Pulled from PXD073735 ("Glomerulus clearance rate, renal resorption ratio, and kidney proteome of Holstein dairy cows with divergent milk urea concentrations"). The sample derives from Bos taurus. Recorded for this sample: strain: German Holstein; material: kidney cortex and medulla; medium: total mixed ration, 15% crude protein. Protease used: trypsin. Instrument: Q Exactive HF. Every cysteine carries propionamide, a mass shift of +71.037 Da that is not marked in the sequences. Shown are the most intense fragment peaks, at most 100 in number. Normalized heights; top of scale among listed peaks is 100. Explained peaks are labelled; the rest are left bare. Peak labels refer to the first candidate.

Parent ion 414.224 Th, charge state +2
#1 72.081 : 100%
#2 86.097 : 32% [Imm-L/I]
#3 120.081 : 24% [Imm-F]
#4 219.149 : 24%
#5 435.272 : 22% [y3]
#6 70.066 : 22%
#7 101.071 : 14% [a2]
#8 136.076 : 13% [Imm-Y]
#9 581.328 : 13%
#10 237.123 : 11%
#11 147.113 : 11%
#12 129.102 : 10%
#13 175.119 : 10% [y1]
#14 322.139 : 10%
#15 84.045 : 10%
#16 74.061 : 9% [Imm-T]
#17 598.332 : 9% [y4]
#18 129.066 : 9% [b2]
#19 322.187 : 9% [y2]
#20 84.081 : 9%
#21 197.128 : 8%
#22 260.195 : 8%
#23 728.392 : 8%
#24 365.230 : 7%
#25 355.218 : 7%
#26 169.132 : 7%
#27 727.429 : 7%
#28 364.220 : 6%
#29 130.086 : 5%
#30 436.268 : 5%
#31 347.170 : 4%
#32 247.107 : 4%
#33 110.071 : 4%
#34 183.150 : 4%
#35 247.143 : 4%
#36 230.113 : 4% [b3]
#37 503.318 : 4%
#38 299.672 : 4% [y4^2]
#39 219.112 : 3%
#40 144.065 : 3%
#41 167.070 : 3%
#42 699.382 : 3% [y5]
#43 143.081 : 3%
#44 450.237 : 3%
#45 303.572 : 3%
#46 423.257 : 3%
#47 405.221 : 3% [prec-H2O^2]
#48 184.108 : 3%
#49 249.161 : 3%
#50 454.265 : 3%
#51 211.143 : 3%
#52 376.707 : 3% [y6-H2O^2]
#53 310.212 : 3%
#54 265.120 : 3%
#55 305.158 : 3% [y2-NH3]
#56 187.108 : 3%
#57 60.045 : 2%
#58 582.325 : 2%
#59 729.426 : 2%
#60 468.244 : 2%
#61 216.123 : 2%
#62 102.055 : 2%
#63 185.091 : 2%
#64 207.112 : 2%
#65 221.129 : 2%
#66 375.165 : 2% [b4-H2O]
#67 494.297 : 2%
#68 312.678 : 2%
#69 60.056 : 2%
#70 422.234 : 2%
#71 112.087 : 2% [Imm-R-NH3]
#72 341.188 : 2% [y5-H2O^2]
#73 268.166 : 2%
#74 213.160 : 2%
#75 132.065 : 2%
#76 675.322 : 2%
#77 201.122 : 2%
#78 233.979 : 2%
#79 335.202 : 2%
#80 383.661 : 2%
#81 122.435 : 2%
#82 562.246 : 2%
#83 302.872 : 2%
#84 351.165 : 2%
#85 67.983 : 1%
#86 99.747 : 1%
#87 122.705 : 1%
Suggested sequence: GATYIFR, 98%
Formula: C39H58N10O10; Bond coverage: 5 of 6; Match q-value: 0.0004; Protein: Receptor-type tyrosine-protein phosphatase F (PTPRF, A7MBJ4); Precursor neutral mass: 826.433 Da